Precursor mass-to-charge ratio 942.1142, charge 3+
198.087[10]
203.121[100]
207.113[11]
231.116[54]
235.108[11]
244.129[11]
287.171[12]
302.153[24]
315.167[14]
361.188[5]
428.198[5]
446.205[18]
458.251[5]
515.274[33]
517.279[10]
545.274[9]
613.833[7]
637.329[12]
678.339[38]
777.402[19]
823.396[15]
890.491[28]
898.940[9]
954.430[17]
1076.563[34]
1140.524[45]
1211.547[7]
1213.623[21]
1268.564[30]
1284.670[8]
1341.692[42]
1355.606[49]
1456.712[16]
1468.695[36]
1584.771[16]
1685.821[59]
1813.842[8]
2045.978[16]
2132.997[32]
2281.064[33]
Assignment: MVASGVFSTMQTGADGAHWLVYGPWR (confident, 99%)
Modified residues: none; Monoisotopic mass: 2823.3261 Da; Mass error: -1.9 ppm; Intensity explained: 75%; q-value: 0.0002; Species: Nitrososphaera viennensis
Identified fragments: a2 = 203.121 | FS-CO internal = 207.113 | b2 = 231.116 | FS internal = 235.108 | SGV internal = 244.129 | b3 = 302.153 | VASG internal = 315.167 | b5-H2O = 428.198 | b5 = 446.205 | y3 = 458.251 | y4 = 515.274 | a6 = 517.279 | b6 = 545.274 | y5 = 678.339 | y6 = 777.402 | y7 = 890.491 | y16-NH3^2+ = 898.940 | y8 = 1076.563 | y20^2+ = 1140.524 | y9 = 1213.623 | y10 = 1284.670 | y11 = 1341.692 | y12 = 1456.712 | y14 = 1584.771 | y15 = 1685.821 | y16 = 1813.842 | y18 = 2045.978 | y19 = 2132.997

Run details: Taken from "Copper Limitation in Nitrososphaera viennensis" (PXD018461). Sample organism: Nitrososphaera viennensis EN76. Sample conditions: strain: EN76; material: cells; treatment: copper limitation (TETA chelator); time: 13 days; extract: TRIzol protein extract. Protein cleavage by trypsin. Acquired on Q Exactive Plus. The software merged each recognised isotope cluster into one peak at charge 1.